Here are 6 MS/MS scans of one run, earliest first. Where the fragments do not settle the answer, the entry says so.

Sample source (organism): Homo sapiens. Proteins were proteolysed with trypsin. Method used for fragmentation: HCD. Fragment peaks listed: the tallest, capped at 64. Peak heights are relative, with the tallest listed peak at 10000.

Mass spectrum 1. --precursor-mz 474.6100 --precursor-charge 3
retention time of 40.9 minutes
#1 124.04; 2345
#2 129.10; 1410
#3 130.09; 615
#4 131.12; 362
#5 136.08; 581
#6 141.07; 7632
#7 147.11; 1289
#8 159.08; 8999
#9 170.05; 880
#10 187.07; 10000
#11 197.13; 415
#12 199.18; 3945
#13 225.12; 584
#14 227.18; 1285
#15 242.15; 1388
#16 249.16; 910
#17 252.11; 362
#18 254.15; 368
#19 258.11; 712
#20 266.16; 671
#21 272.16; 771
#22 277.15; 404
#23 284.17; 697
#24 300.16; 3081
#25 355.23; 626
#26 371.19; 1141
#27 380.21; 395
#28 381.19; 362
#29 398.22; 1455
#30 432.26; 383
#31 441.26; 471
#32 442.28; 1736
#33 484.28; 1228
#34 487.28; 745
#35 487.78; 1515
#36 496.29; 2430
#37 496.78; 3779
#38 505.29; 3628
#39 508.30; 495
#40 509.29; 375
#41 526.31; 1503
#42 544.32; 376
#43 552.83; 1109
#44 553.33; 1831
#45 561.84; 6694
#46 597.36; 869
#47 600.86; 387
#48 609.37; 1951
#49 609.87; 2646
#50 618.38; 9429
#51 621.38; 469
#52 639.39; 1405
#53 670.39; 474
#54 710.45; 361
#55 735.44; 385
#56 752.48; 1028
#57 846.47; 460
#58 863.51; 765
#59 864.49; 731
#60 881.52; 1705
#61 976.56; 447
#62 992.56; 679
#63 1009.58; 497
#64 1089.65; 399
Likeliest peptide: GELIQELIKNHK 0.99
Organism: Homo sapiens
Order not fixed by the main ion series: G1-E2
Marked peaks:
#1 124.04; 2345 [?]
#2 129.10; 1410 [y1-H2O+]
#3 130.09; 615 [y1-NH3+]
#4 131.12; 362 [?]
#5 136.08; 581 [?]
#6 141.07; 7632 [?]
#7 147.11; 1289 [y1+]
#8 159.08; 8999 [a2+]
#9 170.05; 880 [?]
#10 187.07; 10000 [b2+]
#11 197.13; 415 [?]
#12 199.18; 3945 [internal LI-CO]
#13 225.12; 584 [?]
#14 227.18; 1285 [internal LI]
#15 242.15; 1388 [internal IQ]
#16 249.16; 910 [?]
#17 252.11; 362 [internal NH]
#18 254.15; 368 [?]
#19 258.11; 712 [internal QE]
#20 266.16; 671 [y2-H2O+]
#21 272.16; 771 [a3+]
#22 277.15; 404 [?]
#23 284.17; 697 [y2+]
#24 300.16; 3081 [b3+]
#25 355.23; 626 [internal LIQ]
#26 371.19; 1141 [internal IQE]
#27 380.21; 395 [y3-H2O+]
#28 381.19; 362 [y3-NH3+]
#29 398.22; 1455 [y3+]
#30 432.26; 383 [y7-H2O++]
#31 441.26; 471 [y7++]
#32 442.28; 1736 [?]
#33 484.28; 1228 [internal ELIQ]
#34 487.28; 745 [?]
#35 487.78; 1515 [?]
#36 496.29; 2430 [y8-H2O++]
#37 496.78; 3779 [y8-NH3++]
#38 505.29; 3628 [y8++]
#39 508.30; 495 [y4-H2O+]
#40 509.29; 375 [?]
#41 526.31; 1503 [y4+]
#42 544.32; 376 [?]
#43 552.83; 1109 [y9-H2O++]
#44 553.33; 1831 [y9-NH3++]
#45 561.84; 6694 [y9++]
#46 597.36; 869 [?]
#47 600.86; 387 [?]
#48 609.37; 1951 [y10-H2O++]
#49 609.87; 2646 [y10-NH3++]
#50 618.38; 9429 [y10++]
#51 621.38; 469 [?]
#52 639.39; 1405 [y5+]
#53 670.39; 474 [?]
#54 710.45; 361 [?]
#55 735.44; 385 [?]
#56 752.48; 1028 [y6+]
#57 846.47; 460 [?]
#58 863.51; 765 [y7-H2O+]
#59 864.49; 731 [y7-NH3+]
#60 881.52; 1705 [y7+]
#61 976.56; 447 [?]
#62 992.56; 679 [y8-NH3+]
#63 1009.58; 497 [y8+]
#64 1089.65; 399 [?]

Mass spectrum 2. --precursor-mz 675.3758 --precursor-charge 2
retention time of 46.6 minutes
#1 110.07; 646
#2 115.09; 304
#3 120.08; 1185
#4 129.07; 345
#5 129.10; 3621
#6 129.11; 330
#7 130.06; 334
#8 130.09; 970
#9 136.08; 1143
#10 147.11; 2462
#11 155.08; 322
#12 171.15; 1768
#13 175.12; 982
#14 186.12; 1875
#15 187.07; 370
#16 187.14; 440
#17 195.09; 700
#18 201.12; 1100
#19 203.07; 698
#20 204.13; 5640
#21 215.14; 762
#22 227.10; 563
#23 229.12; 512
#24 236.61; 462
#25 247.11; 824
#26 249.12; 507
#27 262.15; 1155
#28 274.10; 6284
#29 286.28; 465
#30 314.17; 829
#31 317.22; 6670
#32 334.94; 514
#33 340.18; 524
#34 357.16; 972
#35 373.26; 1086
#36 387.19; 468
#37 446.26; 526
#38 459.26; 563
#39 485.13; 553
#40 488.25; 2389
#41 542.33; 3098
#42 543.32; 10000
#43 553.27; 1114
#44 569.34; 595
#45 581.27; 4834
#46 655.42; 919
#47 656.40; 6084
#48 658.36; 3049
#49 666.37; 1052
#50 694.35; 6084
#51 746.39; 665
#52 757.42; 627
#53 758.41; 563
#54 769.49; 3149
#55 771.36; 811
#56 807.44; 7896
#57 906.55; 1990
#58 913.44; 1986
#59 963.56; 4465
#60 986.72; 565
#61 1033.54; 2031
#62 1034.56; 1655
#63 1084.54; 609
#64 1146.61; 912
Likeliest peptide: SDALGHILPQ(deam)LGK 0.99
Organism: Homo sapiens
Order not fixed by the main ion series: S1-D2
Marked peaks:
#1 110.07; 646 [Imm-H]
#2 115.09; 304 [?]
#3 120.08; 1185 [?]
#4 129.07; 345 [?]
#5 129.10; 3621 [y1-H2O+]
#6 129.11; 330 [?]
#7 130.06; 334 [?]
#8 130.09; 970 [y1-NH3+]
#9 136.08; 1143 [?]
#10 147.11; 2462 [y1+]
#11 155.08; 322 [?]
#12 171.15; 1768 [?]
#13 175.12; 982 [?]
#14 186.12; 1875 [y2-H2O+]
#15 187.07; 370 [internal DA]
#16 187.14; 440 [?]
#17 195.09; 700 [internal GH]
#18 201.12; 1100 [?]
#19 203.07; 698 [b2+]
#20 204.13; 5640 [y2+]
#21 215.14; 762 [?]
#22 227.10; 563 [internal PQ(deam)]
#23 229.12; 512 [?]
#24 236.61; 462 [?]
#25 247.11; 824 [?]
#26 249.12; 507 [?]
#27 262.15; 1155 [?]
#28 274.10; 6284 [b3+]
#29 286.28; 465 [?]
#30 314.17; 829 [?]
#31 317.22; 6670 [y3+]
#32 334.94; 514 [?]
#33 340.18; 524 [?]
#34 357.16; 972 [?]
#35 373.26; 1086 [?]
#36 387.19; 468 [b4+]
#37 446.26; 526 [y4+]
#38 459.26; 563 [?]
#39 485.13; 553 [?]
#40 488.25; 2389 [?]
#41 542.33; 3098 [?]
#42 543.32; 10000 [y5+]
#43 553.27; 1114 [a6+]
#44 569.34; 595 [?]
#45 581.27; 4834 [b6+]
#46 655.42; 919 [?]
#47 656.40; 6084 [y6+]
#48 658.36; 3049 [?]
#49 666.37; 1052 [prec-H2O++]
#50 694.35; 6084 [b7+]
#51 746.39; 665 [?]
#52 757.42; 627 [?]
#53 758.41; 563 [?]
#54 769.49; 3149 [y7+]
#55 771.36; 811 [?]
#56 807.44; 7896 [b8+]
#57 906.55; 1990 [y8+]
#58 913.44; 1986 [?]
#59 963.56; 4465 [y9+]
#60 986.72; 565 [?]
#61 1033.54; 2031 [b10+]
#62 1034.56; 1655 [?]
#63 1084.54; 609 [?]
#64 1146.61; 912 [b11+]

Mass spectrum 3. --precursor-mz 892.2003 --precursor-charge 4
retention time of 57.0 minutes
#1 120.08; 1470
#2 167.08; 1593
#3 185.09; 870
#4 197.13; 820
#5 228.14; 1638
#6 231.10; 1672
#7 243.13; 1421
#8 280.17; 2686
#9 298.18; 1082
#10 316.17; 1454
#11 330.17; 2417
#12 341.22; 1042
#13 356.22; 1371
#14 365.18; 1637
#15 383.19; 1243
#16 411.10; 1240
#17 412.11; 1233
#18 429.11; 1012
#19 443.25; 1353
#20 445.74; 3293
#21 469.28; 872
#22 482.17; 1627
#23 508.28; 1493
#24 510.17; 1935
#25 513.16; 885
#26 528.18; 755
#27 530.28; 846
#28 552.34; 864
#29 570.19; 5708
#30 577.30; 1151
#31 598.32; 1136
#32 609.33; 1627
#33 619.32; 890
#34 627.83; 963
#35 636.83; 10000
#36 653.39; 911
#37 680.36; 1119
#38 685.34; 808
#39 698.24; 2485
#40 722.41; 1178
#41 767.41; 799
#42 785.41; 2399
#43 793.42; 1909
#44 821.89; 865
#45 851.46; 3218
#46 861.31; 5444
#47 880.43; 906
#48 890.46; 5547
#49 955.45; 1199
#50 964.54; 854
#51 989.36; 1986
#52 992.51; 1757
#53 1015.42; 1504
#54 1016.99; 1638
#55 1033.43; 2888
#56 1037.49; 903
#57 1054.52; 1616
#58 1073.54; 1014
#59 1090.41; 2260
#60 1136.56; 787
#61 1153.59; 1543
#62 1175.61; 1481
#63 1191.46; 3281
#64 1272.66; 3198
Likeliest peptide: TEVLSSDDDAPDSPVILEIPSLPPSTPPSTPTYK 0.90
Organism: Homo sapiens
Order not fixed by the main ion series: T1-E2, S6-A10, P11-I19, P20-L22, P24-T26, P28-S29, P31-K34
Marked peaks:
#1 120.08; 1470 [?]
#2 167.08; 1593 [?]
#3 185.09; 870 [?]
#4 197.13; 820 [?]
#5 228.14; 1638 [?]
#6 231.10; 1672 [b2+]
#7 243.13; 1421 [?]
#8 280.17; 2686 [internal IPS-H2O]
#9 298.18; 1082 [internal IPS]
#10 316.17; 1454 [?]
#11 330.17; 2417 [b3+]
#12 341.22; 1042 [?]
#13 356.22; 1371 [internal ILE]
#14 365.18; 1637 [?]
#15 383.19; 1243 [internal PPST]
#16 411.10; 1240 [?]
#17 412.11; 1233 [?]
#18 429.11; 1012 [?]
#19 443.25; 1353 [b4+]
#20 445.74; 3293 [y8++]
#21 469.28; 872 [?]
#22 482.17; 1627 [?]
#23 508.28; 1493 [y4+]
#24 510.17; 1935 [?]
#25 513.16; 885 [?]
#26 528.18; 755 [?]
#27 530.28; 846 [b5+]
#28 552.34; 864 [internal PVILE]
#29 570.19; 5708 [?]
#30 577.30; 1151 [internal PPSTPP]
#31 598.32; 1136 [?]
#32 609.33; 1627 [y5+]
#33 619.32; 890 [?]
#34 627.83; 963 [y12-H2O++]
#35 636.83; 10000 [y12++]
#36 653.39; 911 [?]
#37 680.36; 1119 [?]
#38 685.34; 808 [?]
#39 698.24; 2485 [?]
#40 722.41; 1178 [?]
#41 767.41; 799 [?]
#42 785.41; 2399 [y15++]
#43 793.42; 1909 [y7+]
#44 821.89; 865 [?]
#45 851.46; 3218 [?]
#46 861.31; 5444 [?]
#47 880.43; 906 [?]
#48 890.46; 5547 [y8+]
#49 955.45; 1199 [?]
#50 964.54; 854 [?]
#51 989.36; 1986 [?]
#52 992.51; 1757 [?]
#53 1015.42; 1504 [b10-H2O+]
#54 1016.99; 1638 [?]
#55 1033.43; 2888 [b10+]
#56 1037.49; 903 [?]
#57 1054.52; 1616 [?]
#58 1073.54; 1014 [?]
#59 1090.41; 2260 [?]
#60 1136.56; 787 [?]
#61 1153.59; 1543 [?]
#62 1175.61; 1481 [y11+]
#63 1191.46; 3281 [?]
#64 1272.66; 3198 [y12+]

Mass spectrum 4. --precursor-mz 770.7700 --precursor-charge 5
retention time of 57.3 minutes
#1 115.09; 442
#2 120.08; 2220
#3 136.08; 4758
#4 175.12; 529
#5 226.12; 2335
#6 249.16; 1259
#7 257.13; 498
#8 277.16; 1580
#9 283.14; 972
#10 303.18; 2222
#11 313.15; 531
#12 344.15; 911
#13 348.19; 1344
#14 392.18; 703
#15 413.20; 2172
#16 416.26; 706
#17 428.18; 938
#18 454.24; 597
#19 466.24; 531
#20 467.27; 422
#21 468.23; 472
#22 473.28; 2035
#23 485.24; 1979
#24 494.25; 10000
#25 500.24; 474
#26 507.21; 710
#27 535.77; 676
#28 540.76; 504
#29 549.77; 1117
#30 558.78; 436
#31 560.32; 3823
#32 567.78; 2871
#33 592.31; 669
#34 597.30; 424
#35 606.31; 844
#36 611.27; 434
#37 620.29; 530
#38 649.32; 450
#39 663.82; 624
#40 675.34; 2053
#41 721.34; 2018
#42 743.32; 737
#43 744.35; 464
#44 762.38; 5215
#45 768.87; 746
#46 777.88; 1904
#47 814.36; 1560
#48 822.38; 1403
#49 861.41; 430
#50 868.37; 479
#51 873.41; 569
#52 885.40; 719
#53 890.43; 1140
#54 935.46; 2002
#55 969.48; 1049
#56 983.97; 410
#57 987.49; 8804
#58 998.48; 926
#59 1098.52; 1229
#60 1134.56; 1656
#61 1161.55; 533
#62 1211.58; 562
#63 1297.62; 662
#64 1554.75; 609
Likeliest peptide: SQHLGPSDIYLDDLPSLDSEN(deam)AALYFPQSDSGLGAR 0.55; or SQHLGPSDIYLDDLPSLDSENAALYFPQSDSGLGAR as its M+1 isotope 0.45
Organism: Homo sapiens
Marked peaks for the first candidate:
#1 115.09; 442 [?]
#2 120.08; 2220 [Imm-F]
#3 136.08; 4758 [Imm-Y]
#4 175.12; 529 [y1+]
#5 226.12; 2335 [internal PQ]
#6 249.16; 1259 [internal IY-CO]
#7 257.13; 498 [?]
#8 277.16; 1580 [internal IY]
#9 283.14; 972 [?]
#10 303.18; 2222 [y3+]
#11 313.15; 531 [internal PQS]
#12 344.15; 911 [internal LDD]
#13 348.19; 1344 [internal ALY]
#14 392.18; 703 [internal DIY]
#15 413.20; 2172 [internal PSDI]
#16 416.26; 706 [y4+]
#17 428.18; 938 [internal PQSD]
#18 454.24; 597 [?]
#19 466.24; 531 [b4+]
#20 467.27; 422 [?]
#21 468.23; 472 [?]
#22 473.28; 2035 [y5+]
#23 485.24; 1979 [y10-H2O++]
#24 494.25; 10000 [y10++]
#25 500.24; 474 [internal PSLDS]
#26 507.21; 710 [internal YLDD]
#27 535.77; 676 [?]
#28 540.76; 504 [b10-H2O++]
#29 549.77; 1117 [b10++]
#30 558.78; 436 [y11-H2O++]
#31 560.32; 3823 [y6+]
#32 567.78; 2871 [y11++]
#33 592.31; 669 [?]
#34 597.30; 424 [b11-H2O++]
#35 606.31; 844 [b11++]
#36 611.27; 434 [?]
#37 620.29; 530 [?]
#38 649.32; 450 [y12++]
#39 663.82; 624 [b12++]
#40 675.34; 2053 [y7+]
#41 721.34; 2018 [b13++]
#42 743.32; 737 [?]
#43 744.35; 464 [?]
#44 762.38; 5215 [y8+]
#45 768.87; 746 [b14-H2O++]
#46 777.88; 1904 [b14++]
#47 814.36; 1560 [?]
#48 822.38; 1403 [b8+]
#49 861.41; 430 [b16-NH3++]
#50 868.37; 479 [?]
#51 873.41; 569 [y9-NH3+]
#52 885.40; 719 [?]
#53 890.43; 1140 [y9+]
#54 935.46; 2002 [b9+]
#55 969.48; 1049 [y10-H2O+]
#56 983.97; 410 [b18++]
#57 987.49; 8804 [y10+]
#58 998.48; 926 [?]
#59 1098.52; 1229 [b10+]
#60 1134.56; 1656 [y11+]
#61 1161.55; 533 [?]
#62 1211.58; 562 [?]
#63 1297.62; 662 [y12+]
#64 1554.75; 609 [b14+]

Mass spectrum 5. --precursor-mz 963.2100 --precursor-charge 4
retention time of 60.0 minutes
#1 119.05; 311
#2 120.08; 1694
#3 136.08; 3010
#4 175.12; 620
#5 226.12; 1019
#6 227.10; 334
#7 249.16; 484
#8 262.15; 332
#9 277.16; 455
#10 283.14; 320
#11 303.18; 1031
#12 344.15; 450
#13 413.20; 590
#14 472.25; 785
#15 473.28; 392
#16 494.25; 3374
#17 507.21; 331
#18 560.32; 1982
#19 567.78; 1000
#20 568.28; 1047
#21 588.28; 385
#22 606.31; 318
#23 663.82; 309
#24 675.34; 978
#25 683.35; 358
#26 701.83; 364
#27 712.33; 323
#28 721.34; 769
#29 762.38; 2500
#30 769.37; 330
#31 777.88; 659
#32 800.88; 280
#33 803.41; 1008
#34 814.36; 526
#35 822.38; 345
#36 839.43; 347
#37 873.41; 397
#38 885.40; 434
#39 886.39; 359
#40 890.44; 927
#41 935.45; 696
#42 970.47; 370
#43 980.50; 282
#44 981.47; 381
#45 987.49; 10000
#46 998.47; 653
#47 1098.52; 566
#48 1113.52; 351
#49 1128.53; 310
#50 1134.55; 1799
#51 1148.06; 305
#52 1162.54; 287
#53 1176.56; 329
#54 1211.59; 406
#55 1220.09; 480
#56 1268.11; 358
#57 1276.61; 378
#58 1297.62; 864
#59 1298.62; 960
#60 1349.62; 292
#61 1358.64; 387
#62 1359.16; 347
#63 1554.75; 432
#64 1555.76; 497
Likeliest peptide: SQHLGPSDIYLDDLPSLDSENAALYFPQSDSGLGAR as its M+1 isotope 0.65; or SQHLGPSDIYLDDLPSLDSEN(deam)AALYFPQSDSGLGAR 0.25
Organism: Homo sapiens
Marked peaks for the first candidate:
#1 119.05; 311 [?]
#2 120.08; 1694 [Imm-F]
#3 136.08; 3010 [Imm-Y]
#4 175.12; 620 [y1+]
#5 226.12; 1019 [internal PQ]
#6 227.10; 334 [?]
#7 249.16; 484 [internal IY-CO]
#8 262.15; 332 [?]
#9 277.16; 455 [internal IY]
#10 283.14; 320 [?]
#11 303.18; 1031 [y3+]
#12 344.15; 450 [internal LDD]
#13 413.20; 590 [internal PSDI]
#14 472.25; 785 [?]
#15 473.28; 392 [y5+]
#16 494.25; 3374 [y10++]
#17 507.21; 331 [internal YLDD]
#18 560.32; 1982 [y6+]
#19 567.78; 1000 [y11++]
#20 568.28; 1047 [?]
#21 588.28; 385 [?]
#22 606.31; 318 [b11++]
#23 663.82; 309 [b12++]
#24 675.34; 978 [y7+]
#25 683.35; 358 [?]
#26 701.83; 364 [?]
#27 712.33; 323 [b13-H2O++]
#28 721.34; 769 [b13++]
#29 762.38; 2500 [y8+]
#30 769.37; 330 [b14-NH3++]
#31 777.88; 659 [b14++]
#32 800.88; 280 [?]
#33 803.41; 1008 [?]
#34 814.36; 526 [?]
#35 822.38; 345 [b8+]
#36 839.43; 347 [?]
#37 873.41; 397 [y9-NH3+]
#38 885.40; 434 [?]
#39 886.39; 359 [?]
#40 890.44; 927 [y9+]
#41 935.45; 696 [b9+]
#42 970.47; 370 [?]
#43 980.50; 282 [?]
#44 981.47; 381 [?]
#45 987.49; 10000 [y10+]
#46 998.47; 653 [?]
#47 1098.52; 566 [b10+]
#48 1113.52; 351 [?]
#49 1128.53; 310 [?]
#50 1134.55; 1799 [y11+]
#51 1148.06; 305 [y22++]
#52 1162.54; 287 [?]
#53 1176.56; 329 [?]
#54 1211.59; 406 [?]
#55 1220.09; 480 [?]
#56 1268.11; 358 [b24-NH3++]
#57 1276.61; 378 [b24++]
#58 1297.62; 864 [y12+]
#59 1298.62; 960 [y12+ 13C]
#60 1349.62; 292 [?]
#61 1358.64; 387 [?]
#62 1359.16; 347 [?]
#63 1554.75; 432 [b14+]
#64 1555.76; 497 [b14+ 13C]

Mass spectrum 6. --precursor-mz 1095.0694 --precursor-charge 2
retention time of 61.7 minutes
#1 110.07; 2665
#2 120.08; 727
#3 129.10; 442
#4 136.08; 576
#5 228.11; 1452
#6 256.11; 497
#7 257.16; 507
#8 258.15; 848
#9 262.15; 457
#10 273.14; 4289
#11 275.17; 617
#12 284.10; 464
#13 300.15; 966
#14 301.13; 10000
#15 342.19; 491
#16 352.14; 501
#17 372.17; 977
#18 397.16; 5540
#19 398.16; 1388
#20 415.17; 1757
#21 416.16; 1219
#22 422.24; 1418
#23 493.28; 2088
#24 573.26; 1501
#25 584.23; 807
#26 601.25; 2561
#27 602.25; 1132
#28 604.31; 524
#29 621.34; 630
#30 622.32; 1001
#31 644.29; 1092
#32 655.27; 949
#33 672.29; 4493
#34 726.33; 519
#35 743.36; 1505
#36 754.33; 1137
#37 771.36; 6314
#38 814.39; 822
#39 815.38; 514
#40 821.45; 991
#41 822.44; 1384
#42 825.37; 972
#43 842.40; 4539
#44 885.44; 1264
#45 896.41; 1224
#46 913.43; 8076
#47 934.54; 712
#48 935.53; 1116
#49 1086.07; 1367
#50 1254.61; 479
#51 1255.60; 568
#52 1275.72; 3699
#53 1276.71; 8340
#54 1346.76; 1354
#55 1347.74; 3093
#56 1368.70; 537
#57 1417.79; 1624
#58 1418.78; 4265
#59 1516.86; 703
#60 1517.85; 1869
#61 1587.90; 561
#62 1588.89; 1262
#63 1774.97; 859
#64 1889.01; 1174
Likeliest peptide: HYNWAVAAPMILSLQ(deam)AFQK 0.98
Organism: Homo sapiens
Order not fixed by the main ion series: H1-Y2, P9-I11, S13-L14, Q18-K19
Marked peaks:
#1 110.07; 2665 [Imm-H]
#2 120.08; 727 [Imm-F]
#3 129.10; 442 [y1-H2O+]
#4 136.08; 576 [Imm-Y]
#5 228.11; 1452 [?]
#6 256.11; 497 [?]
#7 257.16; 507 [y2-H2O+]
#8 258.15; 848 [y2-NH3+]
#9 262.15; 457 [?]
#10 273.14; 4289 [a2+]
#11 275.17; 617 [y2+]
#12 284.10; 464 [?]
#13 300.15; 966 [?]
#14 301.13; 10000 [b2+]
#15 342.19; 491 [internal PMI]
#16 352.14; 501 [?]
#17 372.17; 977 [internal NWA]
#18 397.16; 5540 [b3-H2O+]
#19 398.16; 1388 [?]
#20 415.17; 1757 [b3+]
#21 416.16; 1219 [?]
#22 422.24; 1418 [y3+]
#23 493.28; 2088 [y4+]
#24 573.26; 1501 [a4+]
#25 584.23; 807 [b4-NH3+]
#26 601.25; 2561 [b4+]
#27 602.25; 1132 [?]
#28 604.31; 524 [?]
#29 621.34; 630 [?]
#30 622.32; 1001 [y5+]
#31 644.29; 1092 [a5+]
#32 655.27; 949 [b5-NH3+]
#33 672.29; 4493 [b5+]
#34 726.33; 519 [?]
#35 743.36; 1505 [?]
#36 754.33; 1137 [b6-NH3+]
#37 771.36; 6314 [b6+]
#38 814.39; 822 [?]
#39 815.38; 514 [?]
#40 821.45; 991 [?]
#41 822.44; 1384 [y7+]
#42 825.37; 972 [b7-NH3+]
#43 842.40; 4539 [b7+]
#44 885.44; 1264 [a8+]
#45 896.41; 1224 [b8-NH3+]
#46 913.43; 8076 [b8+]
#47 934.54; 712 [?]
#48 935.53; 1116 [y8+]
#49 1086.07; 1367 [prec-H2O++]
#50 1254.61; 479 [b11+]
#51 1255.60; 568 [?]
#52 1275.72; 3699 [?]
#53 1276.71; 8340 [y11+]
#54 1346.76; 1354 [?]
#55 1347.74; 3093 [y12+]
#56 1368.70; 537 [?]
#57 1417.79; 1624 [?]
#58 1418.78; 4265 [y13+]
#59 1516.86; 703 [?]
#60 1517.85; 1869 [y14+]
#61 1587.90; 561 [?]
#62 1588.89; 1262 [y15+]
#63 1774.97; 859 [y16+]
#64 1889.01; 1174 [y17+]